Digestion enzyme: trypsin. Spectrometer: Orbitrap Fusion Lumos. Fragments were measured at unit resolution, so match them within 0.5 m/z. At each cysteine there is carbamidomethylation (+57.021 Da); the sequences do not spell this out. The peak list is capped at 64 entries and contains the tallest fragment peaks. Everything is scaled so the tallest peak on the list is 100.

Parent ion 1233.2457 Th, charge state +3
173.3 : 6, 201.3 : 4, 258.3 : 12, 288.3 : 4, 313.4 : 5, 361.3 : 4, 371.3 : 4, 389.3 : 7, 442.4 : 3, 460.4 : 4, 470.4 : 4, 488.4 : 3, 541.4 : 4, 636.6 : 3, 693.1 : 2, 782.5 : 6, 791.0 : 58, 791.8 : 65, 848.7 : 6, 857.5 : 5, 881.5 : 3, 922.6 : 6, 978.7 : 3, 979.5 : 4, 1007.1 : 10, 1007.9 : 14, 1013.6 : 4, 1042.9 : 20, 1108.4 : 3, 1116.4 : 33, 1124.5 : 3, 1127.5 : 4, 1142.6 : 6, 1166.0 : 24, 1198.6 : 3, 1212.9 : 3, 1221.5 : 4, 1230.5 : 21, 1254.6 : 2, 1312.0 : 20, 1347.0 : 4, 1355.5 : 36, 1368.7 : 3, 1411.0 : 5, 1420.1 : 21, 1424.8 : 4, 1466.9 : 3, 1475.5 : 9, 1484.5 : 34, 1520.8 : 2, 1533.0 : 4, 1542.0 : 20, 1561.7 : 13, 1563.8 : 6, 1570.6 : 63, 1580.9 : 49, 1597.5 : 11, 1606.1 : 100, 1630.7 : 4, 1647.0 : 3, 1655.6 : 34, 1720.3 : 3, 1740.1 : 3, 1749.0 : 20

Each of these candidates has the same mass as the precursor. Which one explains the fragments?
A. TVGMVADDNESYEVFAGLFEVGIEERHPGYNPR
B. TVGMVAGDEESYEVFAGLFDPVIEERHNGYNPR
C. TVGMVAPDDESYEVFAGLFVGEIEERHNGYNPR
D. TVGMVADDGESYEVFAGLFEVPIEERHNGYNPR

Best fit: B
Matched fragment ions of the b and y series: 11 for A, 29 for B, 14 for C and 16 for D.

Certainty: almost certain, 99%
Fragment annotation:
mz,ion
173.3,a2+
201.3,b2+
258.3,b3+
371.3,b4-H2O+
389.3,b4+
460.4,a5+
470.4,b5-H2O+
488.4,b5+
541.4,b6-H2O+
636.6,y10++
693.1,y11++
791.0,y13++
848.7,y14++
857.5,y7+
978.7,y16++
1007.1,y17++
1013.6,y8+
1042.9,y18++
1116.4,y19++
1142.6,y9+
1166.0,y20++
1230.5,y21++
1254.6,y10-NH3+
1312.0,y22++
1355.5,y23++
1368.7,b13+
1420.1,y24++
1466.9,y12-NH3+
1475.5,y25-H2O++
1484.5,y25++
1542.0,y26++
1561.7,y27-H2O++ or y27-NH3++
1563.8,y13-NH3+
1570.6,y27++
1580.9,y13+
1606.1,y28++
1655.6,y29++